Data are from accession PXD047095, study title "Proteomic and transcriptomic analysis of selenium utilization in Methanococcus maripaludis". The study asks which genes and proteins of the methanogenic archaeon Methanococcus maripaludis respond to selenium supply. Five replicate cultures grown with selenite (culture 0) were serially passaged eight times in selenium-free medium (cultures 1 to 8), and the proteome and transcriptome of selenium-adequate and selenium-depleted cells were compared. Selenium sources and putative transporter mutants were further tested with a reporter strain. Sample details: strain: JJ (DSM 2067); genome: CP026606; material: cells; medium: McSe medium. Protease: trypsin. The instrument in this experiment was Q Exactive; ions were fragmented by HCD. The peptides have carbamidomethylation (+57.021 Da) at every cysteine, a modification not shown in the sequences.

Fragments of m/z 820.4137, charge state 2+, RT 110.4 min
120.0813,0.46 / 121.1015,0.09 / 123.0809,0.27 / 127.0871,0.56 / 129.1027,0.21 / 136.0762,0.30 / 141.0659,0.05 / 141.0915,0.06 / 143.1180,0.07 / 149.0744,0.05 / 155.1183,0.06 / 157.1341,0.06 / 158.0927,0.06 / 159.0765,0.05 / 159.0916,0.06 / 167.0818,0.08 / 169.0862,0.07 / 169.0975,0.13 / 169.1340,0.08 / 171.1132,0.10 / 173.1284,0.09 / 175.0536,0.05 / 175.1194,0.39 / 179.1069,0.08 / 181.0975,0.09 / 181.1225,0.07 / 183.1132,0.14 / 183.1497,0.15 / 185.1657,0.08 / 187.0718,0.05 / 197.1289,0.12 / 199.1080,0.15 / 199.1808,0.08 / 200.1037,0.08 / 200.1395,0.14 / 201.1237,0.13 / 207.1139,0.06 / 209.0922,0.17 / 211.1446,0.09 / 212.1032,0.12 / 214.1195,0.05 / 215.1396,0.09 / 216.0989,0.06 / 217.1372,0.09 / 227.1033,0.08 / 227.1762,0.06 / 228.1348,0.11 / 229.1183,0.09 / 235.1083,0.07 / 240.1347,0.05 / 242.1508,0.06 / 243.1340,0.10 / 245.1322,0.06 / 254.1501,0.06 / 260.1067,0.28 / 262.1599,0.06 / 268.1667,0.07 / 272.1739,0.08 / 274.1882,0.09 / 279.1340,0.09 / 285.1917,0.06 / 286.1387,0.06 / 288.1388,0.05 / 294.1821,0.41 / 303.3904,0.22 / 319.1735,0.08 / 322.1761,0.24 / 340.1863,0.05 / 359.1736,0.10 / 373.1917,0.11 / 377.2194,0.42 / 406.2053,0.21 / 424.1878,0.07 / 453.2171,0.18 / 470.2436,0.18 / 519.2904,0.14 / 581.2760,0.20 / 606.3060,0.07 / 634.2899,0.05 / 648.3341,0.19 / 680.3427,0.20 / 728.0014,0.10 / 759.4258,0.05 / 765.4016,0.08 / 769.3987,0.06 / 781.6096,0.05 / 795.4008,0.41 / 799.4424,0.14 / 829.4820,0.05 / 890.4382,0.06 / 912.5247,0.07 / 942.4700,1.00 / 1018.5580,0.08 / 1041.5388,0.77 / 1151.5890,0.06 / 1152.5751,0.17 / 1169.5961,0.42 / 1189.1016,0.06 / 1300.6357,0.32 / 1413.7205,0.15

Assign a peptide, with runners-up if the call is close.
1. EPIMQVFFEISGSR, probability 99%

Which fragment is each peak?
942.4700 y8
1041.5388 y9
120.0813 immonium F
1169.5961 y10
795.4008 y7
175.1194 y1
1300.6357 y11
260.1067 MQ internal
322.1761 b3-H2O
406.2053 y4
581.2760 b5-H2O
680.3427 b6-H2O
648.3341 y6
453.2171 b4-H2O
470.2436 PIMQ internal
1152.5751 y10-NH3
209.0922 b2-H2O
1413.7205 y12
199.1080 a2
183.1497 PI-CO internal
200.1395 QV-CO internal
519.2904 y5
183.1132 IS-H2O internal
201.1237 IS internal
228.1348 QV internal
373.1917 IMQ internal
243.1340 EI internal
359.1736 MQV internal
211.1446 PI internal
215.1396 EI-CO internal
217.1372 IM-CO internal
173.1284 IS-CO internal
227.1033 b2
319.1735 y3
424.1878 FFE internal
1151.5890 y10-H2O
158.0927 y1-NH3
245.1322 IM internal
340.1863 b3

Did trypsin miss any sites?
None.

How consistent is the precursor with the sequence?
That is an error of +3.2 ppm, since the calculated m/z is 820.4111.

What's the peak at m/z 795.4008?
The ion y7 accounts for m/z 795.4008: the last 7 residues (FEISGSR), charge 1+.